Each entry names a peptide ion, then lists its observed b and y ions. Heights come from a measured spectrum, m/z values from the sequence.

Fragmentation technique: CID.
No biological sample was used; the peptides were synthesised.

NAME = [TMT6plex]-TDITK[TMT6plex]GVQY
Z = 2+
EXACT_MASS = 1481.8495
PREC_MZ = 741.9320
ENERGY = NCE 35
331.22 0.050 <b1>
446.24 0.440 <b2>
509.32 0.130 <b5^2+>
537.83 0.120 <b6^2+>
559.33 0.060 <b3>
587.37 0.580 <b7^2+>
651.40 1.000 <b8^2+>
660.38 0.300 <b4>
823.49 0.080 <y5>
924.54 0.120 <y6>
1017.63 0.030 <b5>
1037.62 0.320 <y7>
1074.66 0.030 <b6>
1152.65 0.080 <y8>
1173.72 0.060 <b7>
$$$$

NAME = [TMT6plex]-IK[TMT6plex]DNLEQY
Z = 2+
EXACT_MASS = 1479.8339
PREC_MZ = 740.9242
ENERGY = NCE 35
343.25 0.040 <b1>
465.29 0.110 <b4^2+>
521.84 0.200 <b5^2+>
586.36 0.440 <b6^2+>
650.39 1.000 <b7^2+>
815.54 0.040 <b3>
929.58 0.030 <b4>
1042.67 0.050 <b5>
1138.59 0.060 <y7>
1171.71 0.090 <b6>
$$$$

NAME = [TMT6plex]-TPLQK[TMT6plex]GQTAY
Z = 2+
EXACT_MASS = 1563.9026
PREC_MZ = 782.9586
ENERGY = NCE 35
331.22 0.360 <b1>
512.78 0.010 <y7^2+>
513.84 0.210 <b5^2+>
541.35 0.080 <b3>
542.35 0.090 <b6^2+>
606.38 0.600 <b7^2+>
617.85 0.230 <y9^2+>
656.90 0.590 <b8^2+>
669.41 0.150 <b4>
692.42 0.970 <b9^2+>
896.50 0.180 <y6>
1024.56 0.100 <y7>
1026.67 0.040 <b5>
1083.69 0.030 <b6>
1137.65 0.040 <y8>
1211.75 0.020 <b7>
1234.70 1.000 <y9>
$$$$

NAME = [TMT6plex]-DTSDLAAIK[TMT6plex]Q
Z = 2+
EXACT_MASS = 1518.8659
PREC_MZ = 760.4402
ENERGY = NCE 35
345.20 0.310 <b1>
446.24 0.050 <b2>
504.33 0.280 <y2>
533.28 0.040 <b3>
588.35 0.050 <y9^2+>
617.42 0.160 <y3>
648.30 0.880 <b4>
687.41 1.000 <b9^2+>
688.46 0.240 <y4>
761.39 0.010 <b5>
832.42 0.210 <b6>
872.58 0.570 <y6>
903.46 0.280 <b7>
987.60 0.060 <y7>
1016.55 0.220 <b8>
1074.64 0.080 <y8>
1175.68 0.120 <y9>
$$$$

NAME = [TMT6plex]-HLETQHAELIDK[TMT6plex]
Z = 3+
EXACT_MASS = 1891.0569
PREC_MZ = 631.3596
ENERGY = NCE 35
355.71 0.010 <b4^2+>
359.24 0.010 <y4^2+>
367.23 0.030 <b1>
376.28 0.320 <y1>
419.73 0.020 <b5^2+>
459.28 0.020 <y6^2+>
480.31 0.020 <b2>
488.26 0.450 <b6^2+>
491.30 0.390 <y2>
523.78 0.470 <b7^2+>
527.81 0.090 <y7^2+>
588.30 1.000 <b8^2+>
591.84 0.020 <y8^2+>
604.39 0.430 <y3>
642.36 0.010 <y9^2+>
644.85 0.600 <b9^2+>
701.39 0.200 <b10^2+>
710.40 0.030 <b4>
717.47 0.250 <y4>
758.90 0.190 <b11^2+>
763.42 0.030 <y11^2+>
838.46 0.250 <b5>
846.51 0.250 <y5>
917.55 0.150 <y6>
975.52 0.030 <b6>
1054.61 0.010 <y7>
$$$$

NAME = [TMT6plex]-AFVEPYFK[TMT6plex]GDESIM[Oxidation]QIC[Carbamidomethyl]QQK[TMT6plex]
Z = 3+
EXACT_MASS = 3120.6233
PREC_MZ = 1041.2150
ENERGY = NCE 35
376.28 0.010 <y1>
448.28 0.020 <b2>
547.34 0.020 <b3>
676.39 0.060 <b4>
720.92 0.010 <b8^2+>
792.42 0.040 <y4>
806.94 0.140 <b10^2+>
871.46 0.050 <b11^2+>
905.51 0.020 <y5>
914.98 0.020 <b12^2+>
936.50 0.010 <b6>
971.52 0.030 <b13^2+>
1020.04 1.000 <y13^2+>
1109.07 0.020 <b15^2+>
1165.61 0.020 <b16^2+>
1180.60 0.010 <y7>
1223.63 0.050 <y16^2+>
1288.15 0.020 <y17^2+>
1337.68 0.010 <y18^2+>
1373.68 0.010 <b19^2+>
1380.72 0.020 <y9>
1411.22 0.020 <y19^2+>
1509.76 0.020 <y10>
$$$$

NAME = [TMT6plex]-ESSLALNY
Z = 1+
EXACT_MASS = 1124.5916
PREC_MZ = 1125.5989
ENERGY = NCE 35
359.21 0.060 <b1>
446.24 0.070 <b2>
533.28 0.210 <b3>
646.36 0.440 <b4>
717.40 1.000 <b5>
830.48 0.830 <b6>
944.53 0.750 <b7>
$$$$

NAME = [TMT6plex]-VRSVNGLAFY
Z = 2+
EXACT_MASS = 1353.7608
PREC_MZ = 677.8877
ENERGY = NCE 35
329.15 0.097 <y2>
393.25 0.028 <b5^2+>
421.76 0.083 <b6^2+>
478.30 0.250 <b7^2+>
485.34 0.014 <b2>
513.27 0.597 <y4>
572.37 0.042 <b3>
587.35 1.000 <b9^2+>
785.48 0.028 <b5>
842.50 0.028 <b6>
955.59 0.125 <b7>
1026.63 0.306 <b8>
1173.69 0.028 <b9>
$$$$

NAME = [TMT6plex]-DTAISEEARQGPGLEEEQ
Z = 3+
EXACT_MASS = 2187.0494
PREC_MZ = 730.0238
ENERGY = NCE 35
276.12 0.020 <y2>
345.20 0.120 <b1>
405.16 0.040 <y3>
517.28 0.030 <b3>
534.20 0.100 <y4>
571.78 0.040 <y10^2+>
601.81 0.230 <b9^2+>
607.29 0.060 <y11^2+>
630.37 0.040 <b4>
647.29 0.050 <y5>
665.84 0.550 <b10^2+>
671.82 0.110 <y12^2+>
694.35 0.640 <b11^2+>
704.31 0.090 <y6>
717.40 0.070 <b5>
736.34 0.020 <y13^2+>
742.88 0.020 <b12^2+>
771.39 0.050 <b13^2+>
779.85 0.030 <y14^2+>
801.36 0.200 <y7>
827.93 1.000 <b14^2+>
836.39 0.020 <y15^2+>
846.44 0.080 <b6>
858.38 0.500 <y8>
871.91 0.060 <y16^2+>
892.45 0.730 <b15^2+>
922.44 0.050 <y17^2+>
956.98 0.410 <b16^2+>
975.48 0.020 <b7>
986.44 0.070 <y9>
1021.50 0.630 <b17^2+>
1046.52 0.020 <b8>
1142.54 0.030 <y10>
$$$$

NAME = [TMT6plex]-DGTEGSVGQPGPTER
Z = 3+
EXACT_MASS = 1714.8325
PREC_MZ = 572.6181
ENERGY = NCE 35
175.12 0.030 <y1>
251.63 0.030 <y4^2+>
304.16 0.030 <y2>
328.67 0.380 <y6^2+>
345.20 0.030 <b1>
392.70 0.030 <y7^2+>
402.22 0.020 <b2>
405.21 0.010 <y3>
421.21 0.090 <y8^2+>
470.75 0.080 <y9^2+>
502.26 0.150 <y4>
503.27 0.080 <b3>
514.26 0.060 <y10^2+>
542.77 0.140 <y11^2+>
559.28 0.180 <y5>
607.29 0.070 <y12^2+>
632.31 0.060 <b4>
656.34 1.000 <y6>
657.82 0.360 <y13^2+>
686.33 0.030 <y14^2+>
689.33 0.050 <b5>
776.36 0.200 <b6>
784.39 0.110 <y7>
841.42 0.150 <y8>
875.43 0.170 <b7>
932.45 0.020 <b8>
940.48 0.010 <y9>
1060.51 0.160 <b9>
$$$$

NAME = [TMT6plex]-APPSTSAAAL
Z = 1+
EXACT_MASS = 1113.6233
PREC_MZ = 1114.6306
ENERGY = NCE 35
582.34 0.020 <b4>
683.39 0.120 <b5>
717.38 0.020 <y8>
770.42 0.040 <b6>
814.43 1.000 <y9>
841.46 0.100 <b7>
912.50 0.200 <b8>
983.54 0.260 <b9>
$$$$

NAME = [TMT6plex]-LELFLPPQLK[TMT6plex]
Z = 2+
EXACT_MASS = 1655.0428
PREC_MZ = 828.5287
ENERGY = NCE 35
343.25 0.040 <b1>
376.28 0.050 <y1>
472.30 0.130 <b2>
489.36 0.030 <y2>
585.38 0.130 <b3>
617.42 0.030 <y3>
714.47 0.080 <y4>
732.45 0.490 <b4>
811.52 1.000 <y5>
845.53 0.600 <b5>
924.61 0.150 <y6>
942.59 0.020 <b6>
1071.68 0.090 <y7>
1167.70 0.020 <b8>
1184.76 0.070 <y8>
1280.78 0.020 <b9>
1313.80 0.040 <y9>
$$$$

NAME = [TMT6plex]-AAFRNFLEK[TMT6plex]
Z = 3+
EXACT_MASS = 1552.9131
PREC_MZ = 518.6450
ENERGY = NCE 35
301.21 0.120 <b1>
309.70 0.010 <y3^2+>
338.21 0.500 <b4^2+>
372.24 0.310 <b2>
376.28 0.660 <y1>
395.23 0.300 <b5^2+>
468.77 0.190 <b6^2+>
505.32 1.000 <y2>
525.31 0.050 <b7^2+>
589.83 0.320 <b8^2+>
591.85 0.070 <y7^2+>
618.40 0.490 <y3>
627.36 0.380 <y8^2+>
675.41 0.030 <b4>
765.47 0.250 <y4>
879.51 0.220 <y5>
1049.61 0.020 <b7>
1178.65 0.020 <b8>
$$$$

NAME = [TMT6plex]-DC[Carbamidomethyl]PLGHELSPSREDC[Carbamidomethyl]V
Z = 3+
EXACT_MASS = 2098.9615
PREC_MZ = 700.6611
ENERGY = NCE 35
278.12 0.020 <y2>
345.20 0.170 <b1>
431.69 0.030 <y7^2+>
455.23 0.390 <b6^2+>
505.23 0.220 <b2>
519.75 1.000 <b7^2+>
522.19 0.010 <y4>
576.29 0.430 <b8^2+>
596.27 0.020 <y10^2+>
602.28 0.180 <b3>
619.81 0.430 <b9^2+>
664.80 0.160 <y11^2+>
668.33 0.360 <b10^2+>
678.29 0.050 <y5>
715.36 0.230 <b4>
765.32 0.030 <y6>
772.39 0.500 <b5>
789.90 0.040 <b12^2+>
798.38 0.020 <y14^2+>
854.42 0.040 <b13^2+>
862.37 0.740 <y7>
878.39 0.130 <y15^2+>
909.45 0.050 <b6>
911.93 0.220 <b14^2+>
949.40 0.630 <y8>
991.95 0.040 <b15^2+>
1038.49 0.010 <b7>
1062.49 0.460 <y9>
1151.57 0.010 <b8>
1191.53 0.170 <y10>
1385.61 0.010 <y12>
$$$$